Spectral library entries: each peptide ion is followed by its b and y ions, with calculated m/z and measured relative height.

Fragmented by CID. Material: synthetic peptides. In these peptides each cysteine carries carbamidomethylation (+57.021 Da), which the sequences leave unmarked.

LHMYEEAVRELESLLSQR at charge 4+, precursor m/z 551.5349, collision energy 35
390.210 (100) (y3)
503.294 (87) (y4)
794.377 (83) (b13++)
750.861 (40) (b12++)
850.919 (37) (b14++)
567.615 (20) (b14+++)
529.921 (16) (b13+++)
252.150 (16) (y4++)
686.340 (13) (b11++)
303.178 (10) (y2)
500.910 (9) (b12+++)
352.208 (8) (y6++)
629.798 (6) (b10++)
437.692 (5) (b7++)
703.410 (4) (y6)
308.692 (4) (y5++)
907.461 (4) (b15++)
616.378 (3) (y5)
487.226 (3) (b8++)
251.150 (2) (b2)
665.378 (2) (y11++)
700.896 (2) (y12++)
402.173 (2) (b6++)
874.376 (2) (b7)
803.339 (1) (b6)
565.277 (1) (b9++)
457.896 (1) (b11+++)
337.652 (1) (b5++)
175.119 (1) (y1)
674.297 (1) (b5)
416.730 (1) (y7++)
467.600 (1) (y12+++)
195.608 (1) (y3++)
615.844 (1) (y10++)
382.191 (1) (b3)
765.418 (1) (y13++)
832.452 (1) (y7)
510.614 (1) (y13+++)
697.349 (1) (y17+++)
545.254 (1) (b4)
420.201 (1) (b10+++)
473.272 (1) (y8++)
537.793 (1) (y9++)
607.983 (1) (y15+++)
973.445 (1) (b8)
829.939 (1) (y14++)
410.898 (1) (y10+++)
1258.589 (1) (b10)
911.471 (1) (y15++)
1129.546 (1) (b9)
377.187 (1) (b9+++)

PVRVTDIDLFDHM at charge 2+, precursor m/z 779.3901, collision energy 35
704.865 (100) (b12++)
1271.663 (69) (b11)
668.373 (63) (b6)
896.484 (61) (b8)
662.297 (39) (y5)
890.408 (32) (y7)
1156.636 (30) (b10)
1009.568 (19) (b9)
287.117 (14) (y2)
681.330 (13) (y11++)
402.144 (9) (y3)
549.213 (8) (y4)
636.335 (7) (b11++)
1361.652 (6) (y11)
1205.551 (4) (y10)
353.230 (4) (b3)
1005.435 (3) (y8)
448.745 (3) (b8++)
1106.482 (3) (y9)
553.346 (3) (b5)
553.745 (3) (y9++)
452.298 (3) (b4)
391.232 (2) (b7++)
781.457 (2) (b7)
505.287 (1) (b9++)
603.279 (1) (y10++)
389.165 (1) (y6++)
1408.722 (1) (b12)
503.221 (1) (y8++)
1460.720 (1) (y12)
777.324 (1) (y6)

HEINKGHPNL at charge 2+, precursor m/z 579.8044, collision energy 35
816.411 (100) (b7)
343.198 (82) (y3)
892.500 (69) (y8)
514.257 (45) (b9++)
267.109 (33) (b2)
1021.543 (22) (y9)
511.275 (19) (y9++)
779.416 (18) (y7)
537.278 (13) (y5)
679.352 (10) (b6)
622.331 (10) (b5)
457.236 (10) (b8++)
665.373 (7) (y6)
380.193 (6) (b3)
246.145 (6) (y2)
494.236 (4) (b4)
480.257 (3) (y4)
408.709 (2) (b7++)
446.754 (1) (y8++)
390.212 (1) (y7++)
913.464 (1) (b8)
1027.507 (1) (b9)
333.190 (1) (y6++)

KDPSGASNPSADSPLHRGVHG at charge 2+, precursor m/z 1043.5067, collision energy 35
921.946 (100) (y19++)
959.517 (26) (y9)
1127.496 (14) (b12)
1329.666 (10) (y13)
1005.991 (8) (b20++)
979.459 (6) (y20++)
937.461 (4) (b19++)
872.485 (3) (y8)
757.348 (2) (b8)
941.432 (2) (b10)
1074.544 (2) (y10)
873.419 (2) (y18++)
829.903 (2) (y17++)
662.348 (2) (y6)
1145.581 (1) (y11)
1530.741 (1) (y15)
1443.709 (1) (y14)
525.289 (1) (y5)
1012.469 (1) (b11)
1214.528 (1) (b13)
1311.581 (1) (b14)
765.874 (1) (y15++)
1561.724 (1) (b16)
1873.915 (1) (b19)
1232.613 (1) (y12)
722.358 (1) (y14++)
775.432 (1) (y7)
428.214 (1) (b4)
643.305 (1) (b7)
801.393 (1) (y16++)
1424.665 (1) (b15)
556.273 (1) (b6)
1601.778 (1) (y16)
859.416 (1) (b17++)
369.188 (1) (y4)
854.400 (1) (b9)
1658.799 (1) (y17)
1717.825 (1) (b17)
665.337 (1) (y13++)
485.235 (1) (b5)
887.927 (1) (b18++)
1842.884 (1) (y19)
656.294 (1) (b14++)
341.182 (1) (b3)
616.810 (1) (y12++)
573.294 (1) (y11++)
1745.831 (1) (y18)
781.366 (1) (b16++)
312.167 (1) (y3)
1957.911 (1) (y20)

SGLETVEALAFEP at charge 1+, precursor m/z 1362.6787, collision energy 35
1247.615 (100) (b12)
1118.573 (32) (b11)
971.504 (24) (b10)
900.467 (8) (b9)
787.383 (2) (b8)
716.346 (1) (b7)

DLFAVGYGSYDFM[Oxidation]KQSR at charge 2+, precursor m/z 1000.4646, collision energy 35
1454.637 (100) (y12)
812.408 (85) (y6)
812.875 (85) (y14++)
1234.552 (79) (y10)
727.822 (46) (y12++)
447.224 (42) (b4)
777.356 (40) (y13++)
886.409 (36) (y15++)
927.435 (34) (y7)
1397.615 (32) (y11)
518.305 (25) (y4)
376.187 (24) (b3)
1090.499 (22) (y8)
1177.531 (20) (y9)
910.430 (19) (b9)
603.314 (18) (b6)
766.377 (18) (b7)
1553.705 (18) (y13)
699.311 (16) (y11++)
546.292 (14) (b5)
390.210 (13) (y3)
1188.521 (13) (b11)
823.398 (10) (b8)
665.340 (9) (y5)
1335.589 (8) (b12)
1073.494 (6) (b10)
1624.742 (5) (y14)
1738.778 (5) (b15)
617.780 (2) (y10++)
1825.810 (2) (b16)
1610.720 (1) (b14)
589.269 (1) (y9++)

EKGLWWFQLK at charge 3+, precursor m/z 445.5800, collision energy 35
535.324 (100) (y4)
361.205 (47) (y5++)
721.403 (35) (y5)
268.166 (21) (y4++)
388.255 (16) (y3)
400.708 (8) (b6++)
428.250 (6) (b4)
614.330 (5) (b5)
260.197 (5) (y2)
454.245 (4) (y6++)
594.814 (3) (b9++)
147.113 (3) (y1)
307.668 (3) (b5++)
603.345 (3) (y9++)
538.272 (2) (b8++)
800.409 (2) (b6)
474.242 (2) (b7++)
539.298 (1) (y8++)
258.145 (1) (b2)
194.631 (1) (y3++)
315.166 (1) (b3)
947.477 (1) (b7)
907.482 (1) (y6)
158.087 (1) (b3++)
510.787 (1) (y7++)
1075.536 (1) (b8)

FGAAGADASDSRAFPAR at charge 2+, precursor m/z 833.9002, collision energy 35
539.275 (100) (y10++)
804.448 (69) (y7)
863.353 (25) (b10)
561.314 (19) (y5)
1077.544 (16) (y10)
1324.592 (15) (b14)
1492.682 (14) (b16)
343.209 (10) (y3)
490.277 (10) (y4)
711.326 (10) (b15++)
1106.486 (9) (b12)
590.257 (9) (b7)
731.855 (8) (y15++)
696.337 (8) (y14++)
760.366 (8) (y16++)
596.789 (6) (y11++)
661.294 (6) (b8)
1177.523 (5) (b13)
632.307 (4) (y12++)
475.230 (4) (b6)
276.134 (4) (b3)
347.171 (3) (b4)
748.326 (3) (b9)
404.193 (3) (b5)
460.241 (3) (y8++)
1192.571 (3) (y11)
503.757 (2) (y9++)
1421.644 (2) (b15)
589.265 (2) (b13++)
717.415 (2) (y6)
950.385 (2) (b11)
919.474 (2) (y8)
1006.506 (1) (y9)
1320.629 (1) (y13)
246.156 (1) (y2)
1263.608 (1) (y12)
1519.725 (1) (y16)
1391.666 (1) (y14)

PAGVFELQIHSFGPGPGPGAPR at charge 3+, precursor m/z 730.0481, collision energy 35
932.479 (100) (y18++)
1010.524 (74) (y20++)
1046.042 (22) (y21++)
858.944 (20) (y17++)
862.453 (20) (y10)
794.423 (20) (y16++)
805.432 (17) (y9)
617.310 (13) (y13++)
651.357 (11) (y7)
923.468 (11) (b19++)
325.187 (11) (b4)
1096.553 (10) (y12)
673.852 (8) (y14++)
1009.521 (8) (y11)
403.219 (7) (y9++)
982.013 (7) (y19++)
546.795 (6) (b10++)
431.730 (6) (y10++)
590.311 (6) (b11++)
958.986 (6) (b20++)
955.525 (5) (b9)
692.356 (5) (b13++)
497.283 (5) (y5)
769.394 (5) (b15++)
601.298 (5) (b6)
1233.612 (4) (y13)
326.182 (4) (y7++)
842.441 (4) (b8)
708.379 (4) (y8)
663.846 (4) (b12++)
714.382 (4) (b7)
472.255 (3) (b5)
1383.706 (3) (b13)
226.119 (3) (b3)
272.172 (3) (y2)
846.431 (2) (b17++)
548.780 (2) (y12++)
554.305 (2) (y6)
1092.584 (2) (b10)
1326.684 (1) (b12)
737.881 (1) (y15++)
1346.696 (1) (y14)
249.145 (1) (y5++)
400.230 (1) (y4)
343.209 (1) (y3)
1179.616 (1) (b11)
505.264 (1) (y11++)
1537.780 (1) (b15)
1474.755 (1) (y15)
894.957 (1) (b18++)
1587.839 (1) (y16)
1788.907 (1) (b18)

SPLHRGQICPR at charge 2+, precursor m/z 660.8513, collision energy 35
730.366 (100) (y6)
889.500 (31) (b8)
591.336 (31) (b5)
617.335 (23) (y10++)
512.267 (22) (y8++)
568.809 (17) (y9++)
1049.531 (17) (b9)
435.235 (16) (b4)
525.269 (15) (b9++)
432.202 (14) (y3)
545.286 (12) (y4)
272.172 (11) (y2)
573.795 (11) (b10++)
776.416 (11) (b7)
1146.584 (10) (b10)
648.358 (9) (b6)
673.345 (8) (y5)
298.176 (4) (b3)
886.468 (4) (y7)
445.254 (4) (b8++)
388.712 (4) (b7++)
1023.526 (3) (y8)
443.737 (3) (y7++)
365.687 (2) (y6++)
1136.611 (1) (y9)
337.176 (1) (y5++)

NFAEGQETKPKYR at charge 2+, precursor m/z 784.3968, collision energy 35
563.330 (100) (y4)
653.841 (43) (y11++)
1106.595 (42) (y9)
776.321 (41) (b7)
792.473 (28) (y6)
921.515 (25) (y7)
553.801 (22) (y9++)
1235.638 (18) (y10)
691.425 (18) (y5)
727.375 (15) (y12++)
618.323 (14) (y10++)
1306.675 (12) (y11)
333.156 (9) (b3)
1049.574 (9) (y8)
1005.464 (8) (b9)
262.119 (8) (b2)
877.369 (6) (b8)
338.182 (6) (y2)
462.198 (5) (b4)
1393.675 (4) (b12)
647.278 (4) (b6)
1230.611 (3) (b11)
466.277 (3) (y3)
519.220 (1) (b5)
503.235 (1) (b9++)
1102.516 (1) (b10)
697.341 (1) (b12++)
396.740 (1) (y6++)
525.291 (1) (y8++)
461.261 (1) (y7++)
615.809 (1) (b11++)
551.762 (1) (b10++)
1453.743 (1) (y12)

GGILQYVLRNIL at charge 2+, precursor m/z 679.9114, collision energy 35
614.364 (100) (b11++)
557.822 (32) (b10++)
651.401 (12) (y11++)
566.348 (11) (y9++)
500.801 (6) (b9++)
515.330 (6) (y4)
1114.637 (6) (b10)
890.546 (5) (y7)
245.186 (4) (y2)
1000.594 (4) (b9)
844.493 (4) (b8)
628.414 (3) (y5)
228.134 (2) (b3)
731.409 (2) (b7)
509.806 (2) (y8++)
1131.688 (2) (y9)
359.229 (1) (y3)
341.218 (1) (b4)
1018.604 (1) (y8)
469.277 (1) (b5)
632.340 (1) (b6)
1244.772 (1) (y10)
1227.721 (1) (b11)
727.482 (1) (y6)

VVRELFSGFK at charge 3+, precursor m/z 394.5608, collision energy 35
438.235 (100) (y4)
492.269 (63) (y8++)
541.803 (39) (y9++)
585.303 (36) (y5)
597.372 (27) (b5)
351.203 (23) (y3)
372.724 (23) (b6++)
293.155 (22) (y5++)
299.190 (19) (b5++)
219.621 (13) (y4++)
199.144 (10) (b2)
484.288 (9) (b4)
744.440 (6) (b6)
349.697 (4) (y6++)
416.240 (4) (b7++)
294.181 (4) (y2)
355.245 (3) (b3)
242.648 (3) (b4++)
147.113 (2) (y1)
518.285 (1) (b9++)
698.387 (1) (y6)
444.751 (1) (b8++)
178.126 (1) (b3++)
888.494 (1) (b8)
176.105 (1) (y3++)
831.472 (1) (b7)
827.430 (1) (y7)
414.219 (1) (y7++)

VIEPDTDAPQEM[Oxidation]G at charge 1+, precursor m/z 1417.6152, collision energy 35
1076.420 (100) (y10)
577.229 (79) (y5)
1205.463 (27) (y11)
1342.583 (25) (b12)
648.266 (20) (y6)
1195.548 (18) (b11)
841.394 (13) (b8)
1066.505 (8) (b10)
864.340 (6) (y8)
763.293 (2) (y7)
770.357 (1) (b7)
938.447 (1) (b9)
979.367 (1) (y9)
1318.547 (1) (y12)
655.330 (1) (b6)
480.176 (1) (y4)
554.282 (1) (b5)
439.255 (1) (b4)